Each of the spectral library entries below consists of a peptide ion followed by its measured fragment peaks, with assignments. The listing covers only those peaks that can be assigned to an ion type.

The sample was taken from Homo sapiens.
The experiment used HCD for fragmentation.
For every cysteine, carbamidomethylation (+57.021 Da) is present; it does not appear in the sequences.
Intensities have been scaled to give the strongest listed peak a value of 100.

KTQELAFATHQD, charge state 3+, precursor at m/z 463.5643
110.071[21%] = Imm-H;
120.081[100%] = Imm-F;
191.118[16%] = internal-AF-CO;
219.112[8%] = internal-AF;
230.112[6%] = internal-TQ;
239.113[22%] = internal-TH;
244.092[8%] = y2-H2O;
244.129[6%] = b4++;
245.076[8%] = y2-NH3;
258.108[6%] = internal-QE;
262.102[12%] = y2;
266.125[12%] = internal-HQ;
292.139[5%] = internal-ATH-H2O;
310.150[13%] = internal-ATH;
350.657[5%] = y6-H2O++;
358.208[5%] = b3;
359.154[12%] = internal-TQE;
367.171[6%] = internal-THQ;
371.193[6%] = internal-QEL;
399.162[32%] = y3;
438.208[12%] = internal-ATHQ;
442.227[5%] = internal-QELA;
457.218[10%] = internal-FATH;
469.241[11%] = b4-H2O;
470.225[8%] = b4-NH3;
483.183[6%] = y4-NH3;
487.250[59%] = b4;
500.208[31%] = y4;
553.235[8%] = y5-H2O;
554.222[7%] = y5-NH3;
571.245[48%] = y5;
572.340[5%] = a5;
582.324[8%] = b5-H2O;
600.334[37%] = b5;
643.377[7%] = a6;
653.359[10%] = b6-H2O;
671.371[39%] = b6;
701.293[6%] = y6-NH3;
718.314[37%] = y6;
789.350[9%] = y7;
818.441[7%] = b7
Assignment confidence: 99%

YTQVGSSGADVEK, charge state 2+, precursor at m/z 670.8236
129.066[2%] = internal-GA;
129.103[5%] = y1-H2O;
130.087[2%] = y1-NH3;
136.076[26%] = Imm-Y;
147.113[5%] = y1;
200.141[8%] = internal-QV-CO;
228.135[5%] = internal-QV;
230.115[14%] = internal-TQ;
237.124[17%] = a2;
247.109[13%] = b2-H2O;
258.146[5%] = y2-H2O;
265.119[9%] = b2;
276.157[6%] = y2;
329.185[4%] = internal-TQV;
375.168[28%] = b3-H2O;
375.225[10%] = y3;
393.179[21%] = b3;
490.254[7%] = y4;
492.246[5%] = b4;
529.763[24%] = y11-H2O++;
561.288[2%] = y5;
618.313[15%] = y6;
661.819[5%] = precursor-H2O++;
705.344[22%] = y7;
792.378[19%] = y8;
831.389[5%] = y9-H2O;
849.399[100%] = y9;
948.467[48%] = y10;
1058.515[2%] = y11-H2O;
1059.499[16%] = y11-NH3;
1076.530[8%] = y11;
1177.572[5%] = y12
Assignment confidence: 99%

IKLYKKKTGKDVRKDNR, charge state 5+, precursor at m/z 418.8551
136.075[13%] = Imm-Y;
175.118[26%] = y1;
263.155[9%] = y6+++;
272.139[3%] = y2-NH3;
289.160[35%] = y2;
363.199[4%] = y9+++;
385.717[3%] = y6-NH3++;
394.228[100%] = y6++;
415.255[4%] = precursor-H2O^5;
415.450[4%] = precursor-NH3^5;
451.742[5%] = y7++;
499.299[5%] = internal-KDVR;
524.975[4%] = y13+++;
544.291[5%] = y9++;
579.337[21%] = y14+++;
594.822[12%] = y10++;
617.028[11%] = y15+++;
658.868[12%] = y11++
Assignment confidence: 99%